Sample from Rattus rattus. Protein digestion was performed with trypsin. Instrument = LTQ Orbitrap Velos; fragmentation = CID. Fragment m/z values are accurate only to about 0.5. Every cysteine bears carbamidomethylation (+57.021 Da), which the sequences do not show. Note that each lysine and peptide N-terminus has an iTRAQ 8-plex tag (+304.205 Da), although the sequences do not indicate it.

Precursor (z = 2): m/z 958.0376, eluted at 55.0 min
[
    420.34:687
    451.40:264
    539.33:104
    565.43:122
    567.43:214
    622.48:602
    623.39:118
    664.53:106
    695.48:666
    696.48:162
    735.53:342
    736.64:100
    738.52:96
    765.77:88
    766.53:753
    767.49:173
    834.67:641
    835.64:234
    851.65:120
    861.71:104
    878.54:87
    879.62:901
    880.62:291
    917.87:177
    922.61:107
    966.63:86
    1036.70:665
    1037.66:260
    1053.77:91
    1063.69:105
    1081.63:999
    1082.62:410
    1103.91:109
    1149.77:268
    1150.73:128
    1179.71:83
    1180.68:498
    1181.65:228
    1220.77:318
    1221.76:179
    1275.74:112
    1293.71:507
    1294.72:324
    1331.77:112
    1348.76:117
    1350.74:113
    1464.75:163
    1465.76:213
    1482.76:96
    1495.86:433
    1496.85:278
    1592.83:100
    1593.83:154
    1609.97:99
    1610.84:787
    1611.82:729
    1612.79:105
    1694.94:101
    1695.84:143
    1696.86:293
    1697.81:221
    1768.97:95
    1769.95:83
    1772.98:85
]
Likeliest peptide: DFQAISDVIGNK, 99%
PTMs: only the fixed ones; Elemental formula: C71[13C]14H139N21[15N]2O26; Calculated mass: 1914.0672 Da; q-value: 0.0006; Order not shown by the fragments: none
Interpreted peaks:
[
    420.34:687 b1
    451.40:264 y1
    539.33:104 a2
    565.43:122 y2
    567.43:214 b2
    622.48:602 y3
    623.39:118 y3 iso1
    664.53:106 ?
    695.48:666 b3
    696.48:162 b3 iso1
    735.53:342 y4
    736.64:100 y4 iso1
    738.52:96 a4
    765.77:88 ?
    766.53:753 b4
    767.49:173 b4 iso1
    834.67:641 y5
    835.64:234 y5 iso1
    851.65:120 a5
    861.71:104 ?
    878.54:87 ?
    879.62:901 b5
    880.62:291 b5 iso1
    917.87:177 ?
    922.61:107 ?
    966.63:86 b6
    1036.70:665 y7
    1037.66:260 y7 iso1
    1053.77:91 ?
    1063.69:105 b7-H2O
    1081.63:999 b7
    1082.62:410 b7 iso1
    1103.91:109 ?
    1149.77:268 y8
    1150.73:128 y8 iso1
    1179.71:83 ?
    1180.68:498 b8
    1181.65:228 b8 iso1
    1220.77:318 y9
    1221.76:179 y9 iso1
    1275.74:112 b9-H2O
    1293.71:507 b9
    1294.72:324 b9 iso1
    1331.77:112 ?
    1348.76:117 y10
    1350.74:113 b10
    1464.75:163 b11
    1465.76:213 ?
    1482.76:96 ?
    1495.86:433 y11
    1496.85:278 y11 iso1
    1592.83:100 ?
    1593.83:154 ?
    1609.97:99 ?
    1610.84:787 ?
    1611.82:729 ?
    1612.79:105 ?
    1694.94:101 ?
    1695.84:143 ?
    1696.86:293 ?
    1697.81:221 ?
    1768.97:95 ?
    1769.95:83 ?
    1772.98:85 ?
]